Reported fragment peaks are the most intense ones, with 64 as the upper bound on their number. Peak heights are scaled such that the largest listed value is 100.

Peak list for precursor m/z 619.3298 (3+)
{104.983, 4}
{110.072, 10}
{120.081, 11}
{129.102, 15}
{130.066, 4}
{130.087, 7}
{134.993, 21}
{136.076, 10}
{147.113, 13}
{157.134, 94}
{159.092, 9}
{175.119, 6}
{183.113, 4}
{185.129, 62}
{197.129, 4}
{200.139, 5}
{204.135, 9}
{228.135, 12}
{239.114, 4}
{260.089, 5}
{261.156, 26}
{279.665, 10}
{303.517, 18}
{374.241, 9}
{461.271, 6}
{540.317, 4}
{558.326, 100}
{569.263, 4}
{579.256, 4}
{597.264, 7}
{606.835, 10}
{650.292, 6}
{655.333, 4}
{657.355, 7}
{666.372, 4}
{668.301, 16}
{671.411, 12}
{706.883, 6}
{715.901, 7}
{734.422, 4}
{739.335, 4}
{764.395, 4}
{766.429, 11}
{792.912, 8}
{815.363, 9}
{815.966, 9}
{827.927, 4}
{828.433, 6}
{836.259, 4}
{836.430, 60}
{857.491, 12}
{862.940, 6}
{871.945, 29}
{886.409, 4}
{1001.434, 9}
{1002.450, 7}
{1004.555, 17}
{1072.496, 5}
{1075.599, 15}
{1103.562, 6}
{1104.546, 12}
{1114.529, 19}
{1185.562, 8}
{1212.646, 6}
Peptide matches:
1) LASGDVTHAFWIPSIGGK (confidence 99%)
Mass error: +2.5 ppm; Cleavages seen: 17 of 17; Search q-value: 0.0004; Order not shown by the fragments: none
Ion assignments:
110.072	imm. H
120.081	imm. F
129.102	y1-H2O
130.087	y1-NH3
147.113	y1
157.134	a2
159.092	imm. W
185.129	b2
204.135	y2
228.135	internal IGG
239.114	internal TH
260.089	internal SGD
261.156	y3
279.665	y6 2+
374.241	y4
461.271	y5
540.317	y6-H2O
558.326	y6
606.835	y11 2+
657.355	y12 2+
671.411	y7
706.883	y13 2+
764.395	y14 2+
792.912	y15 2+
827.927	y16-NH3 2+
828.433	y16-NH3 2+ isotope
836.430	y16 2+
857.491	y8
862.940	y17-H2O 2+
871.945	y17 2+
1004.555	y9
1075.599	y10
1185.562	b11
1212.646	y11

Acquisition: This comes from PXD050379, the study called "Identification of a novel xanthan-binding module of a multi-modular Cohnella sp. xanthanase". Sample origin: Cohnella sp. Recorded for this sample: strain: 56 VKM B-36720; genome: JAZDQE000000000; material: culture supernatant (secretome); extract: in-gel tryptic digest. Protein cleavage by trypsin. Data were collected with HCD fragmentation on Q Exactive HF.